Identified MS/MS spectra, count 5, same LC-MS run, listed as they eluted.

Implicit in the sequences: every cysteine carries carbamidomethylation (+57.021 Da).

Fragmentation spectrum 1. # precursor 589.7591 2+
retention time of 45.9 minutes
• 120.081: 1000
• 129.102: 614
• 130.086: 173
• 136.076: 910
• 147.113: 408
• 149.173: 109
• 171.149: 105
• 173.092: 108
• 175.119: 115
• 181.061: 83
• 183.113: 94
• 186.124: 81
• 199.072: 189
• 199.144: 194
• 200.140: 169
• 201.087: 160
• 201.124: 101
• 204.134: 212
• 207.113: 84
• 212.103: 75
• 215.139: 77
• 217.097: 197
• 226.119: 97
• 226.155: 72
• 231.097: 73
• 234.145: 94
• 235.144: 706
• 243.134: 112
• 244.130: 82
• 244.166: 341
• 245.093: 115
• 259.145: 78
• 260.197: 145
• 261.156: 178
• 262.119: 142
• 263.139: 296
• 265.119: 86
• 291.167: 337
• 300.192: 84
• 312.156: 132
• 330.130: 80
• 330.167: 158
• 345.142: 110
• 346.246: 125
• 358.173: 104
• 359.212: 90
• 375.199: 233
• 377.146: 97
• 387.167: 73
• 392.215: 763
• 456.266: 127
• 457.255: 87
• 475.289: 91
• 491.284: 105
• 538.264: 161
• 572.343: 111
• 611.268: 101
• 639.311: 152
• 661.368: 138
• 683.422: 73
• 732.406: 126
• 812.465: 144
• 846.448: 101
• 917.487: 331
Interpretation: FNDYTYNNK - 99%
Backbone bonds with an ion: 7 of 8
Peak assignments:
• 120.081: 1000 imm F
• 129.102: 614 y1-H2O
• 130.086: 173 y1-NH3
• 136.076: 910 imm Y
• 147.113: 408 y1
• 149.173: 109 ?
• 171.149: 105 ?
• 173.092: 108 ?
• 175.119: 115 ?
• 181.061: 83 ?
• 183.113: 94 ?
• 186.124: 81 ?
• 199.072: 189 ?
• 199.144: 194 ?
• 200.140: 169 ?
• 201.087: 160 ?
• 201.124: 101 ?
• 204.134: 212 ?
• 207.113: 84 ?
• 212.103: 75 ?
• 215.139: 77 ?
• 217.097: 197 ?
• 226.119: 97 ?
• 226.155: 72 ?
• 231.097: 73 ?
• 234.145: 94 ?
• 235.144: 706 ?
• 243.134: 112 ?
• 244.130: 82 y2-NH3
• 244.166: 341 ?
• 245.093: 115 b2-NH3
• 259.145: 78 ?
• 260.197: 145 ?
• 261.156: 178 y2
• 262.119: 142 b2
• 263.139: 296 ?
• 265.119: 86 ?
• 291.167: 337 ?
• 300.192: 84 ?
• 312.156: 132 ?
• 330.130: 80 ?
• 330.167: 158 ?
• 345.142: 110 ?
• 346.246: 125 ?
• 358.173: 104 y3-NH3
• 359.212: 90 ?
• 375.199: 233 y3
• 377.146: 97 b3
• 387.167: 73 ?
• 392.215: 763 ?
• 456.266: 127 ?
• 457.255: 87 ?
• 475.289: 91 ?
• 491.284: 105 ?
• 538.264: 161 y4
• 572.343: 111 ?
• 611.268: 101 ?
• 639.311: 152 y5
• 661.368: 138 ?
• 683.422: 73 ?
• 732.406: 126 ?
• 812.465: 144 ?
• 846.448: 101 ?
• 917.487: 331 ?
Likely co-fragmented peptide: VYANAWEAKK/2 at m/z 590.31, with 263.139 -> b2; 346.246 -> y3; 475.289 -> y4; 661.368 -> y5; 732.406 -> y6; 846.448 -> y7; 917.487 -> y8

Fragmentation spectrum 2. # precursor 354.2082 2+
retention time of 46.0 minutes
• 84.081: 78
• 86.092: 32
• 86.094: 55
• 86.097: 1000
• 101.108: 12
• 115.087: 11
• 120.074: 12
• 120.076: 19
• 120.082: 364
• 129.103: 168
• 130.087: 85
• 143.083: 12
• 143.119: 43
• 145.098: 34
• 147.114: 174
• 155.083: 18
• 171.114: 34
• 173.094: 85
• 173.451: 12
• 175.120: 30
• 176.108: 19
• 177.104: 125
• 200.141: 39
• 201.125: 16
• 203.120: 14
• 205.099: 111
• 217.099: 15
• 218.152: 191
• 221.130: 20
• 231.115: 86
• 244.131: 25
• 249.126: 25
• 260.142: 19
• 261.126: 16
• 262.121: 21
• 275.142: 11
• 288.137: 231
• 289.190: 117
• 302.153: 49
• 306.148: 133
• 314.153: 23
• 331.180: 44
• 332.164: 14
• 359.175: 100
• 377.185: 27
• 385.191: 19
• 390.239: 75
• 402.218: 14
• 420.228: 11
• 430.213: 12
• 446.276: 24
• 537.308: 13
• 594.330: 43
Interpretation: IGFTAAK - 99%
Backbone bonds with an ion: 6 of 6
Peak assignments:
• 84.081: 78 imm K-NH3
• 86.092: 32 ?
• 86.094: 55 ?
• 86.097: 1000 imm L/I
• 101.108: 12 imm K
• 115.087: 11 internal-AA-CO
• 120.074: 12 ?
• 120.076: 19 ?
• 120.082: 364 imm F
• 129.103: 168 y1-H2O
• 130.087: 85 y1-NH3
• 143.083: 12 internal-AA
• 143.119: 43 a2
• 145.098: 34 internal-TA-CO
• 147.114: 174 y1
• 155.083: 18 internal-TA-H2O
• 171.114: 34 b2
• 173.094: 85 internal-TA
• 173.451: 12 ?
• 175.120: 30 ?
• 176.108: 19 ?
• 177.104: 125 internal-GF-CO
• 200.141: 39 y2-H2O
• 201.125: 16 y2-NH3
• 203.120: 14 ?
• 205.099: 111 internal-GF
• 217.099: 15 ?
• 218.152: 191 y2
• 221.130: 20 internal-FT-CO
• 231.115: 86 internal-FT-H2O
• 244.131: 25 internal-TAA
• 249.126: 25 internal-FT
• 260.142: 19 ?
• 261.126: 16 ?
• 262.121: 21 ?
• 275.142: 11 ?
• 288.137: 231 internal-GFT-H2O
• 289.190: 117 y3
• 302.153: 49 ?
• 306.148: 133 internal-GFT
• 314.153: 23 ?
• 331.180: 44 ?
• 332.164: 14 ?
• 359.175: 100 ?
• 377.185: 27 internal-GFTA
• 385.191: 19 ?
• 390.239: 75 y4
• 402.218: 14 ?
• 420.228: 11 ?
• 430.213: 12 ?
• 446.276: 24 ?
• 537.308: 13 y5
• 594.330: 43 y6

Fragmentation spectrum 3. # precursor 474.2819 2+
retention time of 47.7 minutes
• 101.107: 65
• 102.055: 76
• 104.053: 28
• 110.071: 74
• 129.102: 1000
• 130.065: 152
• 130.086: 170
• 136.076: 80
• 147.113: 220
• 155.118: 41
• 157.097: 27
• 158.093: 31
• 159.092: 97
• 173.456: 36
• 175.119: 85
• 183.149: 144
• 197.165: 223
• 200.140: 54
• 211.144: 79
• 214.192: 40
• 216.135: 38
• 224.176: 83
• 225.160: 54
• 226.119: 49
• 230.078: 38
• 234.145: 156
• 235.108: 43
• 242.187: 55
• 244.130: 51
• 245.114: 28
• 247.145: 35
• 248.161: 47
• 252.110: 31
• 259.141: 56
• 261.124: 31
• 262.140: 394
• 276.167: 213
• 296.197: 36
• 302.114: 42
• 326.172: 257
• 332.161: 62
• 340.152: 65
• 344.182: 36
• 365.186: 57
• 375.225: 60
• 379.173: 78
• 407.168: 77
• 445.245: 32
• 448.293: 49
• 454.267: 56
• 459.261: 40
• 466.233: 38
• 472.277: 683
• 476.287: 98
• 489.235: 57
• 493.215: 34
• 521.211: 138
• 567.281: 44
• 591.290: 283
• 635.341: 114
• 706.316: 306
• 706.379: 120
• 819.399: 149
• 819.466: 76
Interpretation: KLAYPIDK - 99%
Backbone bonds with an ion: 7 of 7
Peak assignments:
• 101.107: 65 a1
• 102.055: 76 ?
• 104.053: 28 ?
• 110.071: 74 ?
• 129.102: 1000 y1-H2O
• 130.065: 152 ?
• 130.086: 170 y1-NH3
• 136.076: 80 imm Y
• 147.113: 220 y1
• 155.118: 41 ?
• 157.097: 27 ?
• 158.093: 31 ?
• 159.092: 97 ?
• 173.456: 36 ?
• 175.119: 85 ?
• 183.149: 144 ?
• 197.165: 223 ?
• 200.140: 54 ?
• 211.144: 79 ?
• 214.192: 40 a2
• 216.135: 38 ?
• 224.176: 83 b2-H2O
• 225.160: 54 b2-NH3
• 226.119: 49 ?
• 230.078: 38 ?
• 234.145: 156 ?
• 235.108: 43 ?
• 242.187: 55 b2
• 244.130: 51 y2-H2O
• 245.114: 28 y2-NH3
• 247.145: 35 ?
• 248.161: 47 ?
• 252.110: 31 ?
• 259.141: 56 ?
• 261.124: 31 ?
• 262.140: 394 y2
• 276.167: 213 ?
• 296.197: 36 b3-NH3
• 302.114: 42 ?
• 326.172: 257 internal-PID
• 332.161: 62 internal-AYP
• 340.152: 65 ?
• 344.182: 36 ?
• 365.186: 57 ?
• 375.225: 60 y3
• 379.173: 78 ?
• 407.168: 77 ?
• 445.245: 32 internal-LAYP
• 448.293: 49 a4
• 454.267: 56 y4-H2O
• 459.261: 40 b4-NH3
• 466.233: 38 ?
• 472.277: 683 y4
• 476.287: 98 b4
• 489.235: 57 internal-YPID
• 493.215: 34 ?
• 521.211: 138 ?
• 567.281: 44 ?
• 591.290: 283 ?
• 635.341: 114 y5
• 706.316: 306 ?
• 706.379: 120 y6
• 819.399: 149 ?
• 819.466: 76 y7

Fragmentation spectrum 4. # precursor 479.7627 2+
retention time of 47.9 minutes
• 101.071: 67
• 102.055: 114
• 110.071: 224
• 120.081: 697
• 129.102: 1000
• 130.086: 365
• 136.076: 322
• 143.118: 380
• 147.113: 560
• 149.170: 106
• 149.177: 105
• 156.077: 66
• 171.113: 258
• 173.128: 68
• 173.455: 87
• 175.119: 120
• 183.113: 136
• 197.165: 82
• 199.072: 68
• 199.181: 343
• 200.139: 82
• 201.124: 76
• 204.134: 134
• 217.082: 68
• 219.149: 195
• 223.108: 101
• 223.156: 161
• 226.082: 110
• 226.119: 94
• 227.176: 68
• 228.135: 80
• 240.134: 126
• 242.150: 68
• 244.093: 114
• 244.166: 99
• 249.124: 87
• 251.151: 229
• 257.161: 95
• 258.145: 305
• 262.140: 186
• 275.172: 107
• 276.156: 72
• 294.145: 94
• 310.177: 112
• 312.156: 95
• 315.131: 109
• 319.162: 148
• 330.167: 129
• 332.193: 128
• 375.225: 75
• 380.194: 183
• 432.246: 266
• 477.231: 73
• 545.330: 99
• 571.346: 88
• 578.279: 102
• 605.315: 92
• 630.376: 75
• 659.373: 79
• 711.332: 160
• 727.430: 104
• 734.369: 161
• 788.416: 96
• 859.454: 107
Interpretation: VAENIGLDK - 99%
Backbone bonds with an ion: 8 of 8
Peak assignments:
• 101.071: 67 ?
• 102.055: 114 imm E
• 110.071: 224 ?
• 120.081: 697 ?
• 129.102: 1000 y1-H2O
• 130.086: 365 y1-NH3
• 136.076: 322 ?
• 143.118: 380 a2
• 147.113: 560 y1
• 149.170: 106 ?
• 149.177: 105 ?
• 156.077: 66 ?
• 171.113: 258 b2
• 173.128: 68 ?
• 173.455: 87 ?
• 175.119: 120 ?
• 183.113: 136 ?
• 197.165: 82 ?
• 199.072: 68 ?
• 199.181: 343 ?
• 200.139: 82 ?
• 201.124: 76 ?
• 204.134: 134 ?
• 217.082: 68 ?
• 219.149: 195 ?
• 223.108: 101 ?
• 223.156: 161 ?
• 226.082: 110 ?
• 226.119: 94 ?
• 227.176: 68 ?
• 228.135: 80 ?
• 240.134: 126 ?
• 242.150: 68 ?
• 244.093: 114 ?
• 244.166: 99 ?
• 249.124: 87 ?
• 251.151: 229 ?
• 257.161: 95 ?
• 258.145: 305 ?
• 262.140: 186 y2
• 275.172: 107 ?
• 276.156: 72 ?
• 294.145: 94 ?
• 310.177: 112 ?
• 312.156: 95 ?
• 315.131: 109 internal-AEN
• 319.162: 148 ?
• 330.167: 129 ?
• 332.193: 128 ?
• 375.225: 75 y3
• 380.194: 183 ?
• 432.246: 266 y4
• 477.231: 73 ?
• 545.330: 99 y5
• 571.346: 88 ?
• 578.279: 102 ?
• 605.315: 92 ?
• 630.376: 75 ?
• 659.373: 79 y6
• 711.332: 160 ?
• 727.430: 104 ?
• 734.369: 161 ?
• 788.416: 96 y7
• 859.454: 107 y8

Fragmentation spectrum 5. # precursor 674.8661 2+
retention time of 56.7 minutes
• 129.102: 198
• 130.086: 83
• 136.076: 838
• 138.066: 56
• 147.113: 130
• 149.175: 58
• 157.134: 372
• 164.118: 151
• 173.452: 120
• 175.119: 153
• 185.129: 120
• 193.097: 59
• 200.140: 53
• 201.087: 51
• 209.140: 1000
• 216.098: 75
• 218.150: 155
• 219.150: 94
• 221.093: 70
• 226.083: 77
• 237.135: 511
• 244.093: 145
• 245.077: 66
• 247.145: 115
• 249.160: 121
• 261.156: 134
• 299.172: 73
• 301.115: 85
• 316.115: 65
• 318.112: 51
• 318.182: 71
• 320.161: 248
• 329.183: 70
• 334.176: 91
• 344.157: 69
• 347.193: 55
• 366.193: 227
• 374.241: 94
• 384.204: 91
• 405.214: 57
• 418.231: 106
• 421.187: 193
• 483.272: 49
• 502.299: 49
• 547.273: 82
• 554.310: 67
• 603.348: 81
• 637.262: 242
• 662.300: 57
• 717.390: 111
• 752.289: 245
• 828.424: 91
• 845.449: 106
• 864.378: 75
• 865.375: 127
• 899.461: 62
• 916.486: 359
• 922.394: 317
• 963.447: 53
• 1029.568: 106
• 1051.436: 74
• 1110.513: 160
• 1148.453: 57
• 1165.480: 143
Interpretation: VGYLAQNTQLNK - 99%
Backbone bonds with an ion: 9 of 11
Peak assignments:
• 129.102: 198 a2
• 130.086: 83 y1-NH3
• 136.076: 838 imm Y
• 138.066: 56 ?
• 147.113: 130 y1
• 149.175: 58 ?
• 157.134: 372 ?
• 164.118: 151 ?
• 173.452: 120 ?
• 175.119: 153 ?
• 185.129: 120 ?
• 193.097: 59 ?
• 200.140: 53 ?
• 201.087: 51 ?
• 209.140: 1000 ?
• 216.098: 75 ?
• 218.150: 155 ?
• 219.150: 94 ?
• 221.093: 70 ?
• 226.083: 77 ?
• 237.135: 511 ?
• 244.093: 145 ?
• 245.077: 66 ?
• 247.145: 115 ?
• 249.160: 121 ?
• 261.156: 134 y2
• 299.172: 73 ?
• 301.115: 85 ?
• 316.115: 65 ?
• 318.112: 51 ?
• 318.182: 71 ?
• 320.161: 248 b3
• 329.183: 70 ?
• 334.176: 91 internal-GYL
• 344.157: 69 internal-QNT
• 347.193: 55 ?
• 366.193: 227 ?
• 374.241: 94 y3
• 384.204: 91 ?
• 405.214: 57 internal-GYLA
• 418.231: 106 ?
• 421.187: 193 ?
• 483.272: 49 ?
• 502.299: 49 y4
• 547.273: 82 ?
• 554.310: 67 ?
• 603.348: 81 y5
• 637.262: 242 ?
• 662.300: 57 ?
• 717.390: 111 y6
• 752.289: 245 ?
• 828.424: 91 y7-NH3
• 845.449: 106 y7
• 864.378: 75 ?
• 865.375: 127 ?
• 899.461: 62 y8-NH3
• 916.486: 359 y8
• 922.394: 317 ?
• 963.447: 53 ?
• 1029.568: 106 y9
• 1051.436: 74 ?
• 1110.513: 160 ?
• 1148.453: 57 ?
• 1165.480: 143 ?
Likely co-fragmented peptide: HVFVAMDEAEAK/2 at m/z 673.82, with 218.150 -> y2; 237.135 -> b2; 347.193 -> y3; 384.204 -> b3; 418.231 -> y4; 483.272 -> b4; 547.273 -> y5; 554.310 -> b5; 662.300 -> y6; 864.378 -> y8; 963.447 -> y9; 1110.513 -> y10

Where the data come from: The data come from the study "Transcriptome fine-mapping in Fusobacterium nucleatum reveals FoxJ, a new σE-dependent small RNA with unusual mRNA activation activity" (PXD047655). Sample from Fusobacterium nucleatum subsp. nucleatum ATCC 23726. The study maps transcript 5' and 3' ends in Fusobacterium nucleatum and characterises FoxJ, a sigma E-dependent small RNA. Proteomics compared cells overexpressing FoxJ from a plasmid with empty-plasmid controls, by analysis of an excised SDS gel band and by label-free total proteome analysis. Sample details: strain: ATCC 23726; material: cells; genome: NZ_CP028109.1. Proteolytic enzyme: trypsin. MS/MS on Orbitrap Fusion, fragmentation by HCD.